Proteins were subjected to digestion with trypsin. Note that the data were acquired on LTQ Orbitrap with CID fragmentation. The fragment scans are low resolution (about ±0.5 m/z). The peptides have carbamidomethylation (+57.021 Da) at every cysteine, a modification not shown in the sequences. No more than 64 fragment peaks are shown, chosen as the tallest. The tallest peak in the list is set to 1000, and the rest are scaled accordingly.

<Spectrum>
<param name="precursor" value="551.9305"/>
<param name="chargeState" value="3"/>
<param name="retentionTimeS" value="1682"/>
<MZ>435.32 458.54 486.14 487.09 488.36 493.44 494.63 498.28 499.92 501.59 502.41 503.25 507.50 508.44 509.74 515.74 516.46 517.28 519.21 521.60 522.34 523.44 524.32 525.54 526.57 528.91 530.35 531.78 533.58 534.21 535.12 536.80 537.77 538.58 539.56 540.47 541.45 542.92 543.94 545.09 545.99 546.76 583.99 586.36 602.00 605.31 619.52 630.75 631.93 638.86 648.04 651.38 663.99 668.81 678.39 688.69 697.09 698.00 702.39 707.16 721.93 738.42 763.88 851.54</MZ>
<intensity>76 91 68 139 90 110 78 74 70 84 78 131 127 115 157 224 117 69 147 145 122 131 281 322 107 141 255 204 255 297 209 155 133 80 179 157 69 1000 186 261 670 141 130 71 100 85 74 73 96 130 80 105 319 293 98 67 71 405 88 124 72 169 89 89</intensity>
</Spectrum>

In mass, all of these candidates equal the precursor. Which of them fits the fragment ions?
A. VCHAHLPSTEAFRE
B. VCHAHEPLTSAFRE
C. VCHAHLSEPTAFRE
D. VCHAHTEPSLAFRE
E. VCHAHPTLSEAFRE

Answer: E
Matches (b and y ions) = 7 for A, 6 for B, 6 for C, 7 for D and 11 for E.

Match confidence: 0.99
Interpreted peaks: precursor-18(3+) at 545.99; y12(2+) at 698.00; y9(2+) at 525.54; y6 at 738.42; y4 at 522.34; y5 at 651.38; y7 at 851.54; b6 at 702.39; b5 at 605.31